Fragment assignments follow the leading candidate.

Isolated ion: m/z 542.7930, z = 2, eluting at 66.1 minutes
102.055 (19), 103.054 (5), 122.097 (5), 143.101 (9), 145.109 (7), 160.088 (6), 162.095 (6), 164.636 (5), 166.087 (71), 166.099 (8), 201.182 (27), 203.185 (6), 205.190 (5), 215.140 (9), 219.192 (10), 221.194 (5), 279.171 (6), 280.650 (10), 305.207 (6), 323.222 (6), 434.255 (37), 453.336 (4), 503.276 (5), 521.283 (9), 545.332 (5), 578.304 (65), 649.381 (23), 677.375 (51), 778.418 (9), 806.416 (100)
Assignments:
- b5, 806.416
- y1, 166.087
- b3, 578.304
- b4, 677.375
- b1, 434.255
- a4, 649.381
- imm. E, 102.055
- b2, 521.283
- a5, 778.418
- y2, 279.171
- b2-H2O, 503.276
Sequences that fit:
#1 (+304.21)-ESGVELF [0.99]
Formula: C42[13C]7H77N10[15N]O16; Explained intensity: 73%; Cleavages seen: 6 of 6; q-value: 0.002; Source protein: Collagen alpha-1(XIV) chain (COL14A1, Q05707); Protein's organism: Homo sapiens; Cleavage: one end was not made by the enzyme; Residues the ladder does not order: none

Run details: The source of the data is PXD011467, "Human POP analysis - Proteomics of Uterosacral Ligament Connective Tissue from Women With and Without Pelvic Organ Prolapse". The sample under study is from Homo sapiens. The study looks for proteins that differ in uterosacral ligament connective tissue between women with pelvic organ prolapse and control women. Tissue from four prolapse patients and four controls was labelled with iTRAQ, and the labelled samples were pooled and analysed together; candidates were checked by western blot. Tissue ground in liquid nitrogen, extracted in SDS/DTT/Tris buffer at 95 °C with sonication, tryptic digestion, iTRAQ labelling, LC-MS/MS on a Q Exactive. Peptides were produced with trypsin as the protease. The experiment used Q Exactive as its mass spectrometer.